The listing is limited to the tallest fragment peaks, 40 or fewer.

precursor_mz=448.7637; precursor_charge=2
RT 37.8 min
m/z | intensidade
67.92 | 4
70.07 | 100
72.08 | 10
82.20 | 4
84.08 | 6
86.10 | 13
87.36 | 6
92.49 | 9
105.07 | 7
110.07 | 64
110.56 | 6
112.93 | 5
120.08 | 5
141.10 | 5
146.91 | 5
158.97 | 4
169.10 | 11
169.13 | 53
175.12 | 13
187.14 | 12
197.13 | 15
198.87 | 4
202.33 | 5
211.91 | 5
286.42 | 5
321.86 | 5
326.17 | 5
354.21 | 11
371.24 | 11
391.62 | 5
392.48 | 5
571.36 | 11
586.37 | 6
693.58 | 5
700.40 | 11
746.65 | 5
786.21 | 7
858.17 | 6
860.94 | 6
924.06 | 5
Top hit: PVESLPVR, 90%
PTMs: none
Precursor mass error: +0.1 ppm
Intensity explained: 52%
Bond coverage: 4 of 7
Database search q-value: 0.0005
Protein: Peroxisomal membrane protein 2 (PXMP2, A0A671XCY6)
Organism: Sparus aurata
Peak annotations: 175.12: y1+, 371.24: y3+, 571.36: y5+, 700.40: y6+, 197.13: b2+, 326.17: b3+, 354.21: y3-NH3+, 169.13: a2+, 70.07: imm. P, 72.08: imm. V, 86.10: imm. L/I

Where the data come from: The sample was sourced from Sparus aurata. Cleaved with trypsin. The instrument used was Q Exactive.